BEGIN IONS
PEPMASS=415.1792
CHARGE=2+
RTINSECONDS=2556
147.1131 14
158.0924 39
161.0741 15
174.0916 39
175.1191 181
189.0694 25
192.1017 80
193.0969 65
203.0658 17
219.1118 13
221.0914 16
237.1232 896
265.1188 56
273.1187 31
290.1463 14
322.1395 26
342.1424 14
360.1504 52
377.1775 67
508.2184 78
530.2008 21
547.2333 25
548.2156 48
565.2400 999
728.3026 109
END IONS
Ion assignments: {"158.0924": "y1-NH3", "161.0741": "internal-GM-CO", "175.1191": "y1", "189.0694": "internal-GM", "193.0969": "internal-YG-CO", "203.0658": "internal-SD", "221.0914": "internal-YG", "237.1232": "a2", "265.1188": "b2", "273.1187": "y2-NH3", "290.1463": "y2", "322.1395": "b3", "360.1504": "y3-NH3", "377.1775": "y3", "508.2184": "y4", "547.2333": "y5-H2O", "548.2156": "y5-NH3", "565.2400": "y5", "728.3026": "y6"}
Assignment: TYGMSDR
ID confidence: very high, 99%
Formula: C33H52N10O13S
Monoisotopic mass: 828.3436 Da
Precursor error: +0.3 ppm
Share of listed intensity explained: 94%
Backbone bonds with an ion: 6 of 6
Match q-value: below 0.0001
Neutral mass: 828.344 Da
Order not shown by the fragments: none

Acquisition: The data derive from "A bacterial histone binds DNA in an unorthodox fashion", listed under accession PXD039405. The sample: organism: Bdellovibrio bacteriovorus; material: cells; extract: whole cell extract; method: Q Exactive, HCD, 120 min gradient. The proteins underwent trypsin digestion. The fragmentation method was HCD.